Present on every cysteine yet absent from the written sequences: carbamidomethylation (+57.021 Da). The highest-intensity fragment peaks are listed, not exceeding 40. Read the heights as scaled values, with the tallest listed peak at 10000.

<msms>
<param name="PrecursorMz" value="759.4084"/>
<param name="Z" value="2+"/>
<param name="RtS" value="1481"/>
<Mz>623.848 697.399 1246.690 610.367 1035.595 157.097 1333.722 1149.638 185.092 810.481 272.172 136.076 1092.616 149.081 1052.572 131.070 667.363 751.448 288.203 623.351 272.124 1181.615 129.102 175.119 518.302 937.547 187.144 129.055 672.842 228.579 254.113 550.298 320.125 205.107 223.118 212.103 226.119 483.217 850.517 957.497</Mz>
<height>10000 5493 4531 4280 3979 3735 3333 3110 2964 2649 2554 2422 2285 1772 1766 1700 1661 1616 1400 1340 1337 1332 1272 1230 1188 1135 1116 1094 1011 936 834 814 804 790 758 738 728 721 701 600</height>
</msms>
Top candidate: SPSPGGPQLSPQLPR
P(correct): 0.99
Modified residues: none
Monoisotopic mass: 1516.7998 Da
Matched intensity: 71%
Cleavages seen: 10 of 14
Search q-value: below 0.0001
From protein: Nck-associated protein 5-like (NCKAP5L, Q9HCH0)
Residues: 468-482
Protein's organism: Homo sapiens
Measured neutral mass: 1516.802 Da
Peak assignments: a2 157.097 | y1 175.119 | b2 185.092 | internal PGG 212.103 | internal PQ 226.119 | b3-18 254.113 | b3 272.124 | y2 272.172 | b6 483.217 | y9^2 518.302 | internal PGGPQL 550.298 | y5 610.367 | y12^2 623.848 | y13^2 667.363 | y6 697.399 | y7 810.481 | y9 1035.595 | y10 1092.616 | y11 1149.638 | y12 1246.690 | y13 1333.722

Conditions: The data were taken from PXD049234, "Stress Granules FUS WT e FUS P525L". The analysed material came from Homo sapiens. Experimental condition: material: stress granule immunoprecipitate; genotype: FUS wild type; treatment: anti-GFP pull-down (GFP-G3BP1); stress: sodium arsenite 0.5 mM. Proteolysis: trypsin. For these measurements the instrument was Orbitrap Exploris 480 and fragmentation was done by HCD.